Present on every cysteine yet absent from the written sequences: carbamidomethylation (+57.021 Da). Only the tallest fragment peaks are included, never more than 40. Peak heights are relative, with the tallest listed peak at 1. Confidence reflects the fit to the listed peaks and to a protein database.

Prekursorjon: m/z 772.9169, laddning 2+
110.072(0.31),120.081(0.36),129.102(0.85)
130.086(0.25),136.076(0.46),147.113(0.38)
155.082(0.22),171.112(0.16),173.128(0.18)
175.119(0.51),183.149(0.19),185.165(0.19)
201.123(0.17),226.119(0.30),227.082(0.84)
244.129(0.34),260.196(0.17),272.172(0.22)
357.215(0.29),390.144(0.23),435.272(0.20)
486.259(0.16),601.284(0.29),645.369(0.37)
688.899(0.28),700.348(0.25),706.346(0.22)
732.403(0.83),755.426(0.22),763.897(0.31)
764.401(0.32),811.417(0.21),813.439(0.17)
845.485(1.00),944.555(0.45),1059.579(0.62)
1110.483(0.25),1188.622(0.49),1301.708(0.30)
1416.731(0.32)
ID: KDIEDVLSGIQTAR, probability 0.99
Calculated mass: 1543.8206 Da; Mass error: -0.9 ppm; Explained intensity: 54%; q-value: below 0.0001; Species: Mus musculus; Precursor neutral mass: 1543.819 Da; Order taken from the database: G9-A13
Fragment assignments: 175.119: y1, 645.369: y6, 732.403: y7, 845.485: y8, 944.555: y9, 1059.579: y10, 1188.622: y11, 1301.708: y12, 1416.731: y13, 244.129: b2, 357.215: b3, 486.259: b4, 601.284: b5, 700.348: b6, 813.439: b7, 226.119: b2-H2O, 764.401: precursor-NH3²⁺, 171.112: GI internal, 173.128: LS-CO internal, 201.123: LS internal

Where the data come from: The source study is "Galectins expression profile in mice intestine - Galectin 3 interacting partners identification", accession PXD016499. Derived from Mus musculus. Jejunum enterocyte lysates (Triton X-100/NP40); lactose-agarose pull-down with on-bead trypsin/LysC digestion, or Gal3-His Ni-NTA pull-down, SDS-PAGE band, in-gel digestion, StageTip desalting; nanoLC-MS/MS on Q Exactive HF-X or Orbitrap Fusion. Digestion: trypsin. Acquired with HCD fragmentation.